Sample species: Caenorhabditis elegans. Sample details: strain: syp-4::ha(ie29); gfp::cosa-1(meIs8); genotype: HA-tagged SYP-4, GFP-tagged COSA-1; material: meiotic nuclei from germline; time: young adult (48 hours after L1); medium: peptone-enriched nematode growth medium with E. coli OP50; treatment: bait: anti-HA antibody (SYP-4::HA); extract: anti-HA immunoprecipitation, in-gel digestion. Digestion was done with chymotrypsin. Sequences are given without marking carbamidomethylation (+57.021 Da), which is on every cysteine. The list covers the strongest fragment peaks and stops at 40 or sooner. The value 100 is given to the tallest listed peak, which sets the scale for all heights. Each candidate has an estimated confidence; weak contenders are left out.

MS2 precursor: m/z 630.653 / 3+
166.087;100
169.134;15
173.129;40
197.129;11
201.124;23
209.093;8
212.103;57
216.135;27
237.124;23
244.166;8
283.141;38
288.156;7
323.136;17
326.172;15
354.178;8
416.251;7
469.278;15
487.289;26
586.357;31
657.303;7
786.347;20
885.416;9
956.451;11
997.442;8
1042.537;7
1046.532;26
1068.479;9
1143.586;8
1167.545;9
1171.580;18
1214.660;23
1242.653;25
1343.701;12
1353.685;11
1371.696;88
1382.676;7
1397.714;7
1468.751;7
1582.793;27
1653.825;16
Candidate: SLSKAVGKDCPVEPNAAF
Match confidence: 0.99
Calculated mass: 1888.9353 Da
Cleavages seen: 13 of 17
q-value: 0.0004
Protein's organism: Caenorhabditis elegans
Neutral mass: 1888.937 Da
Order taken from the database: S1-L2, G7-C10
Assignments: 166.09 -> y1; 1371.70 -> b13; 212.10 -> internal-PN; 173.13 -> a2; 283.14 -> internal-PNA; 586.36 -> b6; 1582.79 -> b15; 216.14 -> internal-SK; 487.29 -> b5; 1046.53 -> b10; 1242.65 -> b12; 237.12 -> y2; 1214.66 -> a12; 201.12 -> b2; 1653.83 -> b16; 326.17 -> internal-PVE; 169.13 -> internal-PV-CO; 469.28 -> b5-H2O; 1343.70 -> a13; 1353.69 -> b13-H2O; 197.13 -> internal-PV; 1143.59 -> b11; 354.18 -> internal-PNAA; 1468.75 -> b14; 288.16 -> b3; 416.25 -> b4